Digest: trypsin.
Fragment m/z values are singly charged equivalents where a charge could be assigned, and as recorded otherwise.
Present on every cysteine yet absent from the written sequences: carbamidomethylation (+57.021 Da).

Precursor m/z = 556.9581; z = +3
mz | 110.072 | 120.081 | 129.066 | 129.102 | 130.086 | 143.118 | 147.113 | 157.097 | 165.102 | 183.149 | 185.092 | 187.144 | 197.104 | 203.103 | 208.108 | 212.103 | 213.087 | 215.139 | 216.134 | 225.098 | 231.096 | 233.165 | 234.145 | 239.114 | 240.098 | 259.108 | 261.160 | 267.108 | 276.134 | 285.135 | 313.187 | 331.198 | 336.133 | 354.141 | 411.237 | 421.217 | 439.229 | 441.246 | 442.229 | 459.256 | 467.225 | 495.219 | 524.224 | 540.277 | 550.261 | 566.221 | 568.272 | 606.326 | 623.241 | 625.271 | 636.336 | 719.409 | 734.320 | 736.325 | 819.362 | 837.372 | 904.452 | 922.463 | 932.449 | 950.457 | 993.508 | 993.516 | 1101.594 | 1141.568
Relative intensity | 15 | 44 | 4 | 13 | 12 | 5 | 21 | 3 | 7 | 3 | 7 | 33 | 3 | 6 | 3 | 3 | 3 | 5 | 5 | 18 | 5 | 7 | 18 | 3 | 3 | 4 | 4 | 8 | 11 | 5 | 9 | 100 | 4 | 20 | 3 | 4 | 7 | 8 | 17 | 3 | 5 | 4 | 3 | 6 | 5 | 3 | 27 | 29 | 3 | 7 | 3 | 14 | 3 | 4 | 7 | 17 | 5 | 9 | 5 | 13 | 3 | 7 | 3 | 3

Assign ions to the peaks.
y1 at 147.11 | y2 at 234.15 | y3 at 331.20 | y4 at 459.26 | y5 at 606.33 | y6 at 719.41 | y10 at 1101.59 | b2 at 215.14 | b4 at 439.23 | b5 at 568.27 | b8 at 837.37 | b9 at 950.46 | y1-H2O at 129.10 | y1-NH3 at 130.09 | y2-H2O at 216.13 | y3-H2O at 313.19 | y3-H2O 2+ at 157.10 | y4-H2O at 441.25 | y4-NH3 at 442.23 | b4-H2O at 421.22 | b5-H2O at 550.26 | b8-H2O at 819.36 | b9-H2O at 932.45 | a2 at 187.14 | a4 at 411.24 | a5 at 540.28 | a9 at 922.46 | PS internal at 185.09 | SH-CO internal at 197.10 | PD internal at 213.09 | SH internal at 225.10 | IF-CO internal at 233.17 | HE-CO internal at 239.11 | IF internal at 261.16 | HE internal at 267.11 | FQ internal at 276.13 | SHE-H2O internal at 336.13 | SHE internal at 354.14 | LSHE internal at 467.23 | immonium H at 110.07 | immonium F at 120.08

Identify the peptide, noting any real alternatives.
TLSHEPDGLIFQPSK [confident, 99%]

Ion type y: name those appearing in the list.
y1, y2, y3, y4, y5, y6 and y10.

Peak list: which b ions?
b2, b4, b5, b8 and b9.

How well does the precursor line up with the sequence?
By calculation the m/z is 556.9579, which means an error of +0.4 ppm.

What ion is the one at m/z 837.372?
m/z 837.372 corresponds to b8, i.e. the first 8 residues (TLSHEPDG), charge 1+.